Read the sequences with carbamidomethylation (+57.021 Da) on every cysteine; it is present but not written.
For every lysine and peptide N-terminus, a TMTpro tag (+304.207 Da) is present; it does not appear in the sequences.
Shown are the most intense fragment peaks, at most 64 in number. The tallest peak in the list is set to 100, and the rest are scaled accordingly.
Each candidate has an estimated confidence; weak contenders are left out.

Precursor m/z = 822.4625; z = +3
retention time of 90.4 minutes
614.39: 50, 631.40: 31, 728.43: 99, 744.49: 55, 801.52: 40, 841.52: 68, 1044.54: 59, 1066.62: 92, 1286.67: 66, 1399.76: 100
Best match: VGLGLGY(+79.97)LELPQINYK
Certainty: firm
Other possibilities: none found
Mods: phosphorylation on Y7 | Elemental formula: C100[13C]14H184N21[15N]4O32P | Theoretical neutral mass: 2464.3628 Da | Explained intensity: 100% | Cleavages seen: 9 of 15 | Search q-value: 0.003 | Protein match: Protein flightless-1 homolog (FLII, Q13045) | Location: 731-746 | Species: Homo sapiens
Annotation: y2 = 614.39; b4 = 631.40; y3 = 728.43; b5 = 744.49; b6 = 801.52; y4 = 841.52; b7 = 1044.54; y6 = 1066.62; b9 = 1286.67; b10 = 1399.76

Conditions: Sample organism: Homo sapiens. Experimental condition: strain: Cuto28 (ROS1 fusion lung adenocarcinoma cell line); material: cells. The peptides come from proteins digested with trypsin. What were the spectra measured on? Q Exactive.